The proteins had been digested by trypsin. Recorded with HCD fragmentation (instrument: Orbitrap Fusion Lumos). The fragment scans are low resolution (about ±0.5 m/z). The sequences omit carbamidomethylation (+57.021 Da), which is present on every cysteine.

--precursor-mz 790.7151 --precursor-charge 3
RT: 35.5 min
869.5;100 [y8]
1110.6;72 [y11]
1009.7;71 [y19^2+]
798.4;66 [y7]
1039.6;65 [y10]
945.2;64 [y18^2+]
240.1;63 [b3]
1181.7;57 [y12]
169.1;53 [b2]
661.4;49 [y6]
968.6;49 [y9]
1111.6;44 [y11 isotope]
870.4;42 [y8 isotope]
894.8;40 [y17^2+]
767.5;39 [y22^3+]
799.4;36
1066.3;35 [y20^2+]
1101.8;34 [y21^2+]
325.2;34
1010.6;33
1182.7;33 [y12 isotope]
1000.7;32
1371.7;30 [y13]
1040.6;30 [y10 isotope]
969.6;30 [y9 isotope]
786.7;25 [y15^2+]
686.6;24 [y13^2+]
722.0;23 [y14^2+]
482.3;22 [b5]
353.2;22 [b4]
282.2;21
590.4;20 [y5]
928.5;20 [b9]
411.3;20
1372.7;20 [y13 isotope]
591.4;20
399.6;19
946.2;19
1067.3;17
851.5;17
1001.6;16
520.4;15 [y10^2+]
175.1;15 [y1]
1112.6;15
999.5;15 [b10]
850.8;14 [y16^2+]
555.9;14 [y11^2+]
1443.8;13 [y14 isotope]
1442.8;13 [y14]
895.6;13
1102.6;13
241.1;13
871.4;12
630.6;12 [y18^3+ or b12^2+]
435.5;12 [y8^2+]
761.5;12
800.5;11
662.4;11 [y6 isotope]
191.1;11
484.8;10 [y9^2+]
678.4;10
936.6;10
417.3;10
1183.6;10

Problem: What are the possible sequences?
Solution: APAIETSEEAW(kyn)AAAVAHANSVDR
Probability: 90%

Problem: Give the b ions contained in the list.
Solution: b2, b3, b4, b5, b9 and b10.